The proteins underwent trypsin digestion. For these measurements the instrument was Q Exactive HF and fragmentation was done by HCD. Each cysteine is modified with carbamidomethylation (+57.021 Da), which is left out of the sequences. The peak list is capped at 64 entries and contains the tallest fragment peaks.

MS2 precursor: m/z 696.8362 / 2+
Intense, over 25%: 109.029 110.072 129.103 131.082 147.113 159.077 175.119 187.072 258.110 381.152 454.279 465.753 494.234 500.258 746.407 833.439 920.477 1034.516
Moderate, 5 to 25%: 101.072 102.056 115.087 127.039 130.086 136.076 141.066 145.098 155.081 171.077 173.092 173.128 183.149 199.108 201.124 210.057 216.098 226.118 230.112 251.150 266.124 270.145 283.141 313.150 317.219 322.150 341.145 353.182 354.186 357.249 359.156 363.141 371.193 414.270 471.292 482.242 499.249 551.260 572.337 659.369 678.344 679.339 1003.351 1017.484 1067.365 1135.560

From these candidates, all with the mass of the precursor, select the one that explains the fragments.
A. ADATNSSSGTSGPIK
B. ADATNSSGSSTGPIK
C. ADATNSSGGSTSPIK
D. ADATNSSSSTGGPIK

D fits best.

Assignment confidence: firm
Ion assignments: 129.10 -> y1-H2O+; 130.09 -> y1-NH3+; 147.11 -> y1+; 159.08 -> a2+; 187.07 -> b2+; 216.10 -> internal-TGG; 230.11 -> a3+; 258.11 -> b3+; 313.15 -> internal-TGGP; 341.15 -> b4-H2O+; 357.25 -> y3+; 359.16 -> b4+; 414.27 -> y4+; 471.29 -> y5+; 572.34 -> y6+; 659.37 -> y7+; 746.41 -> y8+; 833.44 -> y9+; 920.48 -> y10+; 1017.48 -> y11-NH3+; 1034.52 -> y11+; 1135.56 -> y12+